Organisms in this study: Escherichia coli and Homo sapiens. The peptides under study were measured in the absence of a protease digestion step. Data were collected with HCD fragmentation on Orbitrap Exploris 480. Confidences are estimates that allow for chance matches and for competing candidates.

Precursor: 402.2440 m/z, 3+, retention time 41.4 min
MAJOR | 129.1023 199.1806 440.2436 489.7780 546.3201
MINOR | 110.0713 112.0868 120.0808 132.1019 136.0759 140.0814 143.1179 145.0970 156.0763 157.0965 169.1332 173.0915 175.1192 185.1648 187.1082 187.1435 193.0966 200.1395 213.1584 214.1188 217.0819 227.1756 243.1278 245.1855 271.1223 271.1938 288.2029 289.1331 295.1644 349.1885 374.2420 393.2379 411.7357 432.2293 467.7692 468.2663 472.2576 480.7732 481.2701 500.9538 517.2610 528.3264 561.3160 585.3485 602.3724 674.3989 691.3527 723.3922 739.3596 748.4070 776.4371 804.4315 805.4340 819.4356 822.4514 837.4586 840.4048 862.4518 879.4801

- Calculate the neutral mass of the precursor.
  Neutral mass = 3 × (m/z − 1.00728) = 1203.710 Da.

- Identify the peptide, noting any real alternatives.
  ILVGGYGTRLR (very strong, 99%)

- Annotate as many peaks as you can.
  112.0868: imm(R-NH3)
129.1023: int(VG-CO)
136.0759: imm(Y)
157.0965: int(VG)
175.1192: y1
185.1648: int(LV-CO)
199.1806: a2
213.1584: int(LV)
214.1188: int(VGG)
227.1756: b2
288.2029: y2
411.7357: y7++
440.2436: y8++
480.7732: y9-H2O++
489.7780: y9++
528.3264: y4-NH3
546.3201: y10++
602.3724: y5
748.4070: y6-NH3
805.4340: y7-NH3
822.4514: y7
862.4518: y8-NH3
879.4801: y8

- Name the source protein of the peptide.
  Mannose-1-phosphate guanylyltransferase catalytic subunit beta (GMPPB, Q9Y5P6, Homo sapiens), residues 5 to 15.

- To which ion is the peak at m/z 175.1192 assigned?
  m/z 175.1192, ion y1, the last residue (R), charge 1+.

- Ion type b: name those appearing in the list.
  b2.

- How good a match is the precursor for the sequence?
  +1.1 ppm, based on a calculated m/z of 402.2435.